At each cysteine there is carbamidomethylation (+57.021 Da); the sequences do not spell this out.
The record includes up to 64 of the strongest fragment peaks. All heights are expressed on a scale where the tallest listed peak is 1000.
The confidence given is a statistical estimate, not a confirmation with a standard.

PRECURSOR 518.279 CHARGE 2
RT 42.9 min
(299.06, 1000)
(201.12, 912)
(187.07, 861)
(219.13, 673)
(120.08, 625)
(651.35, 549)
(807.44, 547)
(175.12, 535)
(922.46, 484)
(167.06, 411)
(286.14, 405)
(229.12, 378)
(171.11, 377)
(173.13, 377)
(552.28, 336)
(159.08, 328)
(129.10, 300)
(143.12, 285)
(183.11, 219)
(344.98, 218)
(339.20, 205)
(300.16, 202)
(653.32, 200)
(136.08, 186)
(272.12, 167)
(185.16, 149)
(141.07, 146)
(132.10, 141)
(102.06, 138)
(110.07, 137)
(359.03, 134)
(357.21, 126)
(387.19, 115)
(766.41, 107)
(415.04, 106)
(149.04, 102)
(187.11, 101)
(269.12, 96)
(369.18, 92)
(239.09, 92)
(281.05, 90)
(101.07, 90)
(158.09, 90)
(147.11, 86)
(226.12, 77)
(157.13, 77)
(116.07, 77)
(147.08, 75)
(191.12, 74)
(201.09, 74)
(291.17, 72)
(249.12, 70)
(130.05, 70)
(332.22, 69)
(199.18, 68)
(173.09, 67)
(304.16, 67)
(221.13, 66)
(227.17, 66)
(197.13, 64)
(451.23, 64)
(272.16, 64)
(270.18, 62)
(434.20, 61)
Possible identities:
1) IDGVVTFER (99%)
PTMs: none; Molecular formula: C46H74N12O15; Cleavages seen: 8 of 8; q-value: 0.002; Source protein: Large ribosomal subunit protein bL27 (rpmA, Q9Z3H6); Measured neutral mass: 1034.543 Da; Cleavage: one end was not made by the enzyme
Labelled peaks:
(299.06, 1000) (?)
(201.12, 912) (a2+)
(187.07, 861) (?)
(219.13, 673) (?)
(120.08, 625) (immonium F)
(651.35, 549) (y5+)
(807.44, 547) (y7+)
(175.12, 535) (y1+)
(922.46, 484) (y8+)
(167.06, 411) (?)
(286.14, 405) (b3+)
(229.12, 378) (b2+)
(171.11, 377) (?)
(173.13, 377) (?)
(552.28, 336) (y4+)
(159.08, 328) (?)
(129.10, 300) (?)
(143.12, 285) (?)
(183.11, 219) (?)
(344.98, 218) (?)
(339.20, 205) (?)
(300.16, 202) (?)
(653.32, 200) (?)
(136.08, 186) (?)
(272.12, 167) (int DGV)
(185.16, 149) (?)
(141.07, 146) (?)
(132.10, 141) (?)
(102.06, 138) (immonium E)
(110.07, 137) (?)
(359.03, 134) (?)
(357.21, 126) (int GVVT)
(387.19, 115) (?)
(766.41, 107) (?)
(415.04, 106) (?)
(149.04, 102) (?)
(187.11, 101) (?)
(269.12, 96) (?)
(369.18, 92) (?)
(239.09, 92) (?)
(281.05, 90) (?)
(101.07, 90) (?)
(158.09, 90) (y1-NH3+)
(147.11, 86) (?)
(226.12, 77) (?)
(157.13, 77) (?)
(116.07, 77) (?)
(147.08, 75) (?)
(191.12, 74) (?)
(201.09, 74) (?)
(291.17, 72) (?)
(249.12, 70) (?)
(130.05, 70) (?)
(332.22, 69) (?)
(199.18, 68) (?)
(173.09, 67) (?)
(304.16, 67) (y2+)
(221.13, 66) (?)
(227.17, 66) (?)
(197.13, 64) (?)
(451.23, 64) (y3+)
(272.16, 64) (?)
(270.18, 62) (?)
(434.20, 61) (y3-NH3+)

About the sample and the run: The sample was sourced from Synechococcus elongatus PCC 7942 = FACHB-805. Experimental condition: strain: PCC 7942; material: isolated thylakoid membranes; genotype: wild type; medium: BG11; treatment: growth light (40 µmol photons m-2 s-1); time: 14 days. The proteins had been digested by trypsin. The instrument used was Q Exactive.